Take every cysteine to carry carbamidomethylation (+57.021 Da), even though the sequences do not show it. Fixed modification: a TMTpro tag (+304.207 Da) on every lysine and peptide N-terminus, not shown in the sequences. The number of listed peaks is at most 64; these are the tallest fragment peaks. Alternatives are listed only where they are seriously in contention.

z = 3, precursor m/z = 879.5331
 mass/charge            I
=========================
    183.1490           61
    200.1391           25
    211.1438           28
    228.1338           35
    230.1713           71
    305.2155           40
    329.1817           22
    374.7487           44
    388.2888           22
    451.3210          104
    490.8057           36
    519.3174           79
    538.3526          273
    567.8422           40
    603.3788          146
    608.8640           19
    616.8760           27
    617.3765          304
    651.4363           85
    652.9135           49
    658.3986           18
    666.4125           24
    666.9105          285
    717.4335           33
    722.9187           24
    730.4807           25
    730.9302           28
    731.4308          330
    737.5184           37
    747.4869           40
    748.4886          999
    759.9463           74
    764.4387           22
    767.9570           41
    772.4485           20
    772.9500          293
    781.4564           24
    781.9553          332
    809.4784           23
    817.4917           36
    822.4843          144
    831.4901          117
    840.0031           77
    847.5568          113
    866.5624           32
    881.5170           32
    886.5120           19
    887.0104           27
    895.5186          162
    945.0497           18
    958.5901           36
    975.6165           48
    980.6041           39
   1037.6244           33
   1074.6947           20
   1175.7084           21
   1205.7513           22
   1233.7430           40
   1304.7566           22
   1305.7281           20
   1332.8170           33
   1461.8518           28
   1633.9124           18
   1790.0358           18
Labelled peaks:
y1 +K: 451.3210
y2 +S: 538.3526
y3 +L: 651.4363
y4 +P: 748.4886
y4(2+): 374.7487
y5 +V: 847.5568
y6 +Q: 975.6165
y7 +V: 1074.6947
b1 +K: 737.5184
b2 +E: 866.5624
b3 +N: 980.6041
b3(2+): 490.8057
b4 +G: 1037.6244
b4(2+): 519.3174
b5(2+) +P: 567.8422
b6 +V: 1233.7430
b6(2+): 617.3765
b7 +V: 1332.8170
b7(2+): 666.9105
b8 +E: 1461.8518
b8(2+): 731.4308
b9(2+) +T: 781.9553
b10(2+) +V: 831.4901
b11 +Q: 1790.0358
b11(2+): 895.5186
b12(2+) +V: 945.0497
y4-H2O: 730.4807
y6-NH3: 958.5901
b6-NH3(2+): 608.8640
b7-NH3(2+): 658.3986
b8-NH3(2+): 722.9187
b9-H2O(2+): 772.9500
b10-H2O(2+): 822.4843
b11-H2O(2+): 886.5120
b11-NH3(2+): 887.0104
a6: 1205.7513
int(PL-CO): 183.1490
int(VQ-CO): 200.1391
int(PL): 211.1438
int(VQ): 228.1338
int(TVQ): 329.1817
whole tag: 305.2155
Matches:
  KENGPVVETVQVPLSK (prob. 99%)
Modified residues: only the fixed ones; Elemental formula: C100[13C]21H205N23[15N]6O34; Theoretical neutral mass: 2635.5730 Da; Error: +1.7 ppm; Source protein: Polyribonucleotide nucleotidyltransferase 1, mitochondrial (PNPT1, Q8TCS8); Taxon: Homo sapiens; Neutral mass: 2635.577 Da

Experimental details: Organism(s): Homo sapiens. Sample conditions: material: cells. The protease here was trypsin. Method used for fragmentation: HCD.